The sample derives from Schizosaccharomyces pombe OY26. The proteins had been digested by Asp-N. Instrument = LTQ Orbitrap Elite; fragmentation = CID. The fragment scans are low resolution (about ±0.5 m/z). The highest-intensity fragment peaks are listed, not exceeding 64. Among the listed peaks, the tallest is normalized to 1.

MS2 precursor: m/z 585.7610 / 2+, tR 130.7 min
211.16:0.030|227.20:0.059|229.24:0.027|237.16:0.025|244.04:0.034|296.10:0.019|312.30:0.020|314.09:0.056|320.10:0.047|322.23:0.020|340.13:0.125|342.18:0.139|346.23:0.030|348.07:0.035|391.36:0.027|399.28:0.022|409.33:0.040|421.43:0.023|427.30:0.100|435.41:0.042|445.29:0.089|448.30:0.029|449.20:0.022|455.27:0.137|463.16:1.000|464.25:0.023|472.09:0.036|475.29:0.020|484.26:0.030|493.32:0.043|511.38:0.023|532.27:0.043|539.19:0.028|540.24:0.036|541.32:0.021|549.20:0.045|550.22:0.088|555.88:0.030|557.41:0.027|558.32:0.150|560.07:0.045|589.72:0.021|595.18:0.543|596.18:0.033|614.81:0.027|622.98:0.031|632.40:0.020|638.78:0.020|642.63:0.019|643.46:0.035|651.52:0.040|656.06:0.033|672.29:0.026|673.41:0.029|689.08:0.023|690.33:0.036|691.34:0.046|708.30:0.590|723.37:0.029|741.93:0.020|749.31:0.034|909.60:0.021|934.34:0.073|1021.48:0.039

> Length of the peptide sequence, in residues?
A total of 10 residues.

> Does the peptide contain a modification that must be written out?
Negative.

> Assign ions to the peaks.
237.16	y2 +SM
463.16	y4 +PE
723.37	y6 +FL
244.04	b2 +DQ
448.30	b4 +FG
595.18	b5 +F
708.30	b6 +L
934.34	b8 +PE
1021.48	b9 +S
348.07	y3-18
445.29	y4-18
558.32	y5-18
690.33	b6-18
691.34	b6-17
464.25	y4 isotope
596.18	b5 isotope

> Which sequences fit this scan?
DQFGFLPESM
Assignment confidence: 0.99
Alternative assignments: none in contention

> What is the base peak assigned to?
Peak m/z 463.16 -> y4: the last 4 residues (PESM), charge 1+.

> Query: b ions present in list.
b2, b4, b5, b6, b8 and b9.